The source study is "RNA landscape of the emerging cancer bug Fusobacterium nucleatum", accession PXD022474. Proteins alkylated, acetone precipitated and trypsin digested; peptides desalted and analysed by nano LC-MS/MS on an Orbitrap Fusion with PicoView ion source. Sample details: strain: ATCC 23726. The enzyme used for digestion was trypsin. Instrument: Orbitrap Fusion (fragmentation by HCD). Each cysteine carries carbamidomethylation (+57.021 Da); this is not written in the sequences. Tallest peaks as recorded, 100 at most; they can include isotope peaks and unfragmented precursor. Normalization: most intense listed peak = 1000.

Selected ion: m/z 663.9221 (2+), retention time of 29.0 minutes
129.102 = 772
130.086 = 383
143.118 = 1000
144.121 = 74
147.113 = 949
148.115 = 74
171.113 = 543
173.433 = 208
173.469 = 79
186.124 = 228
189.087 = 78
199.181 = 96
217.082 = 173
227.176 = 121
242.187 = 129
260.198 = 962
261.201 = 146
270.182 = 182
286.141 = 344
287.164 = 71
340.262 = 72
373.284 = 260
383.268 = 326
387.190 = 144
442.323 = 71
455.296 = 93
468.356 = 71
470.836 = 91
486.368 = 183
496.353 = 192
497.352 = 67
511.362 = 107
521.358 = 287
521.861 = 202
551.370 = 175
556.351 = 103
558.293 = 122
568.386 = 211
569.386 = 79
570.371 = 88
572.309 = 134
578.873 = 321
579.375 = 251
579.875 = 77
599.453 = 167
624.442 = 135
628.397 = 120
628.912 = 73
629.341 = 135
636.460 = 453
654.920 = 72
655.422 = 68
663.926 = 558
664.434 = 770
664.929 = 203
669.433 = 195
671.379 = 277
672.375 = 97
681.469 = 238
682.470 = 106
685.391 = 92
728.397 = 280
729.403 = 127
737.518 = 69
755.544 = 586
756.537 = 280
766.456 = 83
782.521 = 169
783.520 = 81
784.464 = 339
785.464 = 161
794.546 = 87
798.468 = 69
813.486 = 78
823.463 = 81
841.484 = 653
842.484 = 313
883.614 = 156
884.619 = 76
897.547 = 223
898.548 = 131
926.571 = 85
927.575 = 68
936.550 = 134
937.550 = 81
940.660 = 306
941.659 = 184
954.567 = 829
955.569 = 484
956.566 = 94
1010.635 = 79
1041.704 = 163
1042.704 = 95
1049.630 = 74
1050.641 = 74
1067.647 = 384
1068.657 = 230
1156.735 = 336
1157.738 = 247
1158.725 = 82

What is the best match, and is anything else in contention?
AVDTGKGVLLIIK - confident, 99%

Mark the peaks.
143.118 a2, 260.198 y2, 147.113 y1, 954.567 b10, 129.102 y1-H2O, 841.484 b9, 755.544 y7, 663.926 parent^2, 171.113 b2, 955.569 b10 M+1, 1067.647 b11, 130.086 y1-NH3, 286.141 b3, 1156.735 y11, 383.268 internal GVLL, 578.873 y11^2, 842.484 b9 M+1, 940.660 y9, 521.358 y10^2, 728.397 b8, 373.284 y3, 579.375 y11^2 M+1, 1157.738 y11 M+1, 1068.657 b11 M+1, 186.124 internal GK, 521.861 y10^2 M+1, 941.659 y9 M+1, 486.368 y4, 270.182 internal GVL, 217.082 internal DT, 599.453 y5, 1041.704 y10, 261.201 y2 M+1, 387.190 b4, 936.550 b10-H2O, 572.309 b6, 242.187 y2-H2O, 729.403 b8 M+1, 227.176 internal LL, 199.181 internal LL-CO, 1042.704 y10 M+1, 956.566 b10 M+2, 470.836 y9^2, 926.571 a10, 823.463 b9-H2O, 937.550 b10-H2O M+1, 813.486 a9, 189.087 internal DT-CO, 579.875 y11^2 M+2, 148.115 y1 M+1, 144.121 a2 M+1, 654.920 parent-H2O^2, 340.262 internal LLI, 468.356 y4-H2O, 442.323 y8^2, 655.422 parent-H2O^2 M+1, 927.575 a10 M+1

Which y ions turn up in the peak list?
y1, y2, y3, y4, y5, y7, y8, y9, y10 and y11.